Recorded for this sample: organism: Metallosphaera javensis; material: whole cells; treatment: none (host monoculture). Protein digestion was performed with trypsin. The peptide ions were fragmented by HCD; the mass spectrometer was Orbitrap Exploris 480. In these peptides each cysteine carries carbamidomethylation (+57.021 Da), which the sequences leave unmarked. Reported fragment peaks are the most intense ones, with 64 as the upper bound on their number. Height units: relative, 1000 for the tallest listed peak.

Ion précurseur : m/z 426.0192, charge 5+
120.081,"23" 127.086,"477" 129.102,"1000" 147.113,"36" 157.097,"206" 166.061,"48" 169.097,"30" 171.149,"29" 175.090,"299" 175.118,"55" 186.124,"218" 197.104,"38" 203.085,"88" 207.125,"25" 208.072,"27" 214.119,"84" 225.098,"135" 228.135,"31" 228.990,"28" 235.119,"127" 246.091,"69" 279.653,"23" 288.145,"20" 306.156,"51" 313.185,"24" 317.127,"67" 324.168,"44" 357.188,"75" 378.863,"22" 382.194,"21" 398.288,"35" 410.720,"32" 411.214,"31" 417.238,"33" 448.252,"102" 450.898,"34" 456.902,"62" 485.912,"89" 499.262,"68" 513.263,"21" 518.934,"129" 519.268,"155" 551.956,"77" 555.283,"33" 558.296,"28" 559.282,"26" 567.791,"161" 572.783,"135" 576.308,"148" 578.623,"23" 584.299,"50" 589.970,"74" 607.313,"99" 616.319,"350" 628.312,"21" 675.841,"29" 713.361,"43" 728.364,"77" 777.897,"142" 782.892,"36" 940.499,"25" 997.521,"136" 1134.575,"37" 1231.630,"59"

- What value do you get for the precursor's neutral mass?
  2125.060 Da, where the mass equals 5 times (m/z − 1.00728).

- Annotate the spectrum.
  {"a2": 129.102, "y12++": 616.319, "internal AM-CO": 175.090, "internal NV-CO": 186.124, "b2": 157.097, "y11++": 567.791, "internal PHGGGL": 519.268, "y5": 576.308, "y15++": 777.897, "y10": 997.521, "internal SH": 225.098, "y15+++": 518.934, "internal HP": 235.119, "y4": 448.252, "y12-H2O++": 607.313, "y14+++": 485.912, "internal AM": 203.085, "internal NV": 214.119, "y16+++": 551.956, "y14++": 728.364, "y6++": 357.188, "y17+++": 589.970, "internal MN": 246.091, "y10++": 499.262, "internal AMN": 317.127, "y13+++": 456.902, "y12": 1231.630, "y1": 175.118, "internal VSH-H2O": 306.156, "internal VSH": 324.168, "internal SH-CO": 197.104, "y11": 1134.575, "b3": 228.135, "y12+++": 411.214, "y13-H2O++": 675.841, "y5-H2O": 558.296, "y5-NH3": 559.282, "y9": 940.499, "internal HP-CO": 207.125, "internal NVV": 313.185, "y5-H2O++": 279.653, "y11+++": 378.863}

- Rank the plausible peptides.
  GVAMNVVSHPHGGGLHQSVSR
Confidence in the match: 99%

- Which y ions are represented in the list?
  y1, y4, y5, y6, y9, y10, y11, y12, y13, y14, y15, y16 and y17.